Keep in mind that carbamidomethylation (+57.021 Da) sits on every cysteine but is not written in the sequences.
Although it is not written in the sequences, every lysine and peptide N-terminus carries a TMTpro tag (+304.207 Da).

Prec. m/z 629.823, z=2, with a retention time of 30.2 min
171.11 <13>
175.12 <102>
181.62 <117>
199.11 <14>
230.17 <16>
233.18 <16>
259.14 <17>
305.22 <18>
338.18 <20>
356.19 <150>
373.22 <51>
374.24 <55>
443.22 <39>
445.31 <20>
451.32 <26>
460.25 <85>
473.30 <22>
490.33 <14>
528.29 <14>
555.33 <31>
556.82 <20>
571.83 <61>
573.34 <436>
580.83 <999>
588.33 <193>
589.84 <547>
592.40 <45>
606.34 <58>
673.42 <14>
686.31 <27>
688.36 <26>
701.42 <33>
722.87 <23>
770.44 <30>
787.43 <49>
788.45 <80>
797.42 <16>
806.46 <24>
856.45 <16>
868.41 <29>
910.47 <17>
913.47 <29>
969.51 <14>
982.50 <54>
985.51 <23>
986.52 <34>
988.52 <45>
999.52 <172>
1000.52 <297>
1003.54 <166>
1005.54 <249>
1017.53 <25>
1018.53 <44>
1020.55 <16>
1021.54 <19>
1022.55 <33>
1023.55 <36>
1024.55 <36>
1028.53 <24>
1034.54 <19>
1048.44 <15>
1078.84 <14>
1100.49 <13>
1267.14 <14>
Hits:
- S[Phospho]VDISPTR	99%
Bond coverage: 6 of 7 | Protein match: FERM domain-containing protein 4A (Frmd4a, Q8BIE6) | Residues: 675-682 | Residues the ladder does not order: P6-T7
Ions assigned:
580.83  prec-98^2
573.34  y5
588.33  b3-98
356.19  y3-17
175.12  y1
460.25  y4
788.45  b5-98
373.22  y3
787.43  y7
443.22  y4-17
701.42  b4-98
555.33  y5-18
868.41  b5-18
686.31  b3
688.36  y6
473.30  b2-98
305.22  tag ion
259.14  y2-17
199.11  int PT
171.11  int PT-28

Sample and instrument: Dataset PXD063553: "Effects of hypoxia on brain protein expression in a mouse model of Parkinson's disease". Source organism: Mus musculus. Sample details: strain: C57BL/6J; material: substantia nigra; extract: phosphopeptide enrichment (Fe-NTA); method: TMTpro multiplex, Orbitrap LC-MS/MS; mixed conditions: alpha-synuclein monomer or preformed fibril injection, normoxia (21% oxygen) or hypoxia (11% oxygen). Cleaved with trypsin. Dissociation method: HCD.